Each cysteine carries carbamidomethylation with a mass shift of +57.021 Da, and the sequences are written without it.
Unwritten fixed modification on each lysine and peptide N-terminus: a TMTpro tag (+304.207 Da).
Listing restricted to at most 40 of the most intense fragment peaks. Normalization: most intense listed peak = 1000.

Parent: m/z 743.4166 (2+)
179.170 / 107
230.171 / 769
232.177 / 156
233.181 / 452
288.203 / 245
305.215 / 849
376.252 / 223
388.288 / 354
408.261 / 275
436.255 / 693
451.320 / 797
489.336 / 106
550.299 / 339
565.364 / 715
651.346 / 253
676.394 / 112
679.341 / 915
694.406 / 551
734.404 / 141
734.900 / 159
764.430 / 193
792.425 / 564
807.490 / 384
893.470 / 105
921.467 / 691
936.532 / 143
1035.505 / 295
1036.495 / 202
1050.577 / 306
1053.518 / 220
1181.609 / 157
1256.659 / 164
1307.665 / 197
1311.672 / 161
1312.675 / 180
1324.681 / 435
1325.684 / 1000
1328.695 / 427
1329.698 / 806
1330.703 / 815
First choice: MNELENK
Probability correct: 99%
PTMs: only the fixed ones
Formula: C51[13C]14H110N12[15N]4O20S
Precursor error: +2.2 ppm
Matched intensity: 54%
Cleavages seen: 6 of 6
Protein's organism: Homo sapiens
Precursor neutral mass: 1484.819 Da
Order not shown by the fragments: none
Explained peaks: whole tag (305.22); a1 (408.26); b1 (436.26); y1 (451.32); b2 (550.30); y2 (565.36); a3 (651.35); y3-H2O (676.39); b3 (679.34); y3 (694.41); parent-H2O++ (734.40); parent-NH3++ (734.90); a4 (764.43); b4 (792.43); y4 (807.49); a5 (893.47); b5 (921.47); y5 (936.53); b6 (1035.51); y6 (1050.58)

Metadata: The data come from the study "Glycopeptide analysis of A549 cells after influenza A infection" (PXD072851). Sample conditions: organism: Homo sapiens; influenza A virus; strain: A549; material: cells; fraction: F13. Proteolytic enzyme: trypsin. Fragmentation | HCD.